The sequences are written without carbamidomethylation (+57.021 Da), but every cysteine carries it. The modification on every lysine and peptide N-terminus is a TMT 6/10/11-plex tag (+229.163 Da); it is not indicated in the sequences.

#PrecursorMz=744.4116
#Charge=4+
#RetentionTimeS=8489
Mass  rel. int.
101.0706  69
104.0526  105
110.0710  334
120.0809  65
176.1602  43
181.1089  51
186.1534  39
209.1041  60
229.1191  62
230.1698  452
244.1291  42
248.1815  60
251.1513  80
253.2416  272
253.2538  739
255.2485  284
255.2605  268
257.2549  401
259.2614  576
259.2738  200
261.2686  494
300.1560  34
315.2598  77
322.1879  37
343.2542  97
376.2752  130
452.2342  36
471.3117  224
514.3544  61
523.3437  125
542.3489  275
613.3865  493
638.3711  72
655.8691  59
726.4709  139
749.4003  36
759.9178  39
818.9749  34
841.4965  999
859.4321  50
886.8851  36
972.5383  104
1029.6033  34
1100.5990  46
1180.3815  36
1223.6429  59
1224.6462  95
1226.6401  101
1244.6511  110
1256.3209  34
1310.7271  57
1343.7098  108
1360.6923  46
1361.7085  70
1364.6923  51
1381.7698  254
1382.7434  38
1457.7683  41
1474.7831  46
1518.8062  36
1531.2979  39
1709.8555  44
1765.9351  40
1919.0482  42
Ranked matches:
* LQAALDMQSGVLHAADEKDFK (secure, 99%)
Monoisotopic mass: 2973.6202 Da
Mass error: -1.0 ppm
Share of listed intensity explained: 54%
Bonds covered: 16 of 20
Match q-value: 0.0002
Organism: Mytilus galloprovincialis
Stretches of unproven order: S9-G10, A15-K18
Peaks accounted for: {"101.0706": "imm. Q", "104.0526": "imm. M", "110.0710": "imm. H", "120.0809": "imm. F", "181.1089": "int. HA-CO", "209.1041": "int. HA", "229.1191": "int. LD", "230.1698": "cleaved tag", "244.1291": "int. SGV", "251.1513": "int. LH", "300.1560": "int. ALD", "315.2598": "a1", "322.1879": "int. LHA", "343.2542": "b1", "376.2752": "y1", "471.3117": "b2", "514.3544": "a3", "523.3437": "y2", "542.3489": "b3", "613.3865": "b4", "638.3711": "y3", "655.8691": "y7 2+", "726.4709": "b5", "749.4003": "int. EKDF", "759.9178": "y9 2+", "841.4965": "b6", "972.5383": "b7", "1100.5990": "b8", "1226.6401": "b19 2+", "1244.6511": "b10", "1310.7271": "y7", "1343.7098": "b11", "1381.7698": "y8"}

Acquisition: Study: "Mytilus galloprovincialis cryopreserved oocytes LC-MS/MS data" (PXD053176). Organism: Mytilus galloprovincialis. The study tests how two cryoprotectants, dimethyl sulfoxide and ethylene glycol, affect Mediterranean mussel oocytes, either alone with flash freezing or followed by monitored slow freezing, against seawater controls. Oocytes from four females were split into five treatments. The 20 samples were TMT-labelled and pooled, so each run holds a mix of conditions. Sample conditions: material: oocytes; multiplexed conditions: seawater control, DMSO 1.5 M, ethylene glycol 1.5 M, each cryoprotectant with flash freezing or monitored slow freezing; fraction: 5. Proteins were digested with trypsin. Acquisition was done on LTQ Orbitrap Elite.